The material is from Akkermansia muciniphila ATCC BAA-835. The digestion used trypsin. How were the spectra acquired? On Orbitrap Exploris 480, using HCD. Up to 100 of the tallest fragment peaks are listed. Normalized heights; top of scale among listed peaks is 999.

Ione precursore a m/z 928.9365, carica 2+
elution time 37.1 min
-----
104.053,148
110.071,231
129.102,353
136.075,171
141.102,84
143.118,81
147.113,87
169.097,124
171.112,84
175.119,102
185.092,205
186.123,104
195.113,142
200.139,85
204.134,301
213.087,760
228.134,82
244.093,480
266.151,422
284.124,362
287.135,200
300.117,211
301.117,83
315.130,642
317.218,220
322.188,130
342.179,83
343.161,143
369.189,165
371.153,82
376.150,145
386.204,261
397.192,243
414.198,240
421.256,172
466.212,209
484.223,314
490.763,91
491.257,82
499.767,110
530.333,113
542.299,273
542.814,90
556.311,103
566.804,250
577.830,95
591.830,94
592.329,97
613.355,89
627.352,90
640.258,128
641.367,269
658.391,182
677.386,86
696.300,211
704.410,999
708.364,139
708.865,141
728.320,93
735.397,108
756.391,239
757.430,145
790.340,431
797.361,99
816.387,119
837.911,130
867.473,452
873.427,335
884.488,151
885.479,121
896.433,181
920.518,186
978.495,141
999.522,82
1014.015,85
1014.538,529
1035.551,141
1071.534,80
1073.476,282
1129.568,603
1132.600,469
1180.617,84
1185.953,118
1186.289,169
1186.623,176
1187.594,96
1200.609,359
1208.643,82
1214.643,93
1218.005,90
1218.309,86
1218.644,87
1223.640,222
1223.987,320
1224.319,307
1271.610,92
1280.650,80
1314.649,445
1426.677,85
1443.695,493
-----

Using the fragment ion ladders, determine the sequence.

The precursor ion (m/z 928.9365, charge 2+) has a neutral mass of 1855.858 Da.

The y ions, taken from the C-terminus, build up from water plus a proton (19.018):
y1 175.119: +156.101 = R
y2 322.188: +147.069 = F
y3 421.256: +99.068 = V
y? 704.410: +283.154 = a gap that this step does not resolve
y? 867.473: +163.063 = Y
y? 1014.538: +147.065 = F
y? 1129.568: +115.030 = D
y? 1200.609: +71.041 = A
y? 1314.649: +114.040 = N
y? 1443.695: +129.046 = E
Gap from the last y ion to MH+: 413.17 = a gap that this step does not resolve

b ladder from the N-terminus, baseline proton = 1.007:
b? 244.093: +243.086 = a gap that may be D + Q, or E + N, or G + W (this step gives no order)
b? 315.130: +71.037 = A
b? 414.198: +99.068 = V
b? 728.320: +314.122 = a gap that may be Q + W (this step gives no order)

So far the sequence reads [243.086]AVENADFY[283.154]VFR, with masses in place of the unread parts.

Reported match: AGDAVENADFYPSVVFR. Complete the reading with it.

The gap of 243.086 is AGD, calculated 243.086.
The gap of 283.154 is PSV, calculated 283.153.
Total: 1855.874 Da calculated, 1855.858 Da from the precursor.

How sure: strong
Fragment assignments:
y1	175.119
y2	322.188
y3	421.256
y6	704.410
y7	867.473
y8	1014.538
y9	1129.568
y10	1200.609
y11	1314.649
y12	1443.695
b3	244.093
b4	315.130
b5	414.198
b8	728.320
y12-NH3	1426.677
b7-NH3	640.258
a4	287.135
a5	386.204
internal-NAD	301.117
internal-VEN	343.161
imm(Y)	136.075